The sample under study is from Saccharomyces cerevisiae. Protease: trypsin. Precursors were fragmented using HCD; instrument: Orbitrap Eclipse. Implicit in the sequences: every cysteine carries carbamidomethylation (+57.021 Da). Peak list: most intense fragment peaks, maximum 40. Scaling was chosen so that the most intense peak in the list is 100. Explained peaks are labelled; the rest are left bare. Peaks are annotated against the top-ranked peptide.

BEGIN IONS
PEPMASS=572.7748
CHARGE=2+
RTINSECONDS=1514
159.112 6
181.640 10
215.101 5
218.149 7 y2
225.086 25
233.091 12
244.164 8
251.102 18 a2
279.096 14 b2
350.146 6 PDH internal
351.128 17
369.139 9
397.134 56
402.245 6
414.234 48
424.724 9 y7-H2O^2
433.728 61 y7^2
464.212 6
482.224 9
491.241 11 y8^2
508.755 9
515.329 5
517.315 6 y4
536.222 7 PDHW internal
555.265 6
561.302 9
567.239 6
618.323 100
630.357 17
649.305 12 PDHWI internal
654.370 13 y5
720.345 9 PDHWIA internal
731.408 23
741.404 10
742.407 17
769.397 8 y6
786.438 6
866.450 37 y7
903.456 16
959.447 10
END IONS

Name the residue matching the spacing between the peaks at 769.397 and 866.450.
Gap 97.053: proline (P), residue mass 97.053.

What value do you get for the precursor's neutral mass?
Computed: 1143.535 Da. Method: (m/z − 1.00728) × 2.

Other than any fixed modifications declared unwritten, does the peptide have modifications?
No reportable modification.

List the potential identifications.
YDPDHWIAK (99%)

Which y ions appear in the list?
y2, y4, y5, y6, y7 and y8.

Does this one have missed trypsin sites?
None were missed.

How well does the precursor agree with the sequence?
A theoretical m/z of 572.7747 puts the error at +0.1 ppm.

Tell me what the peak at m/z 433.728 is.
The peak at m/z 433.728 belongs to y7^2, i.e. the last 7 residues (PDHWIAK), charge 2+.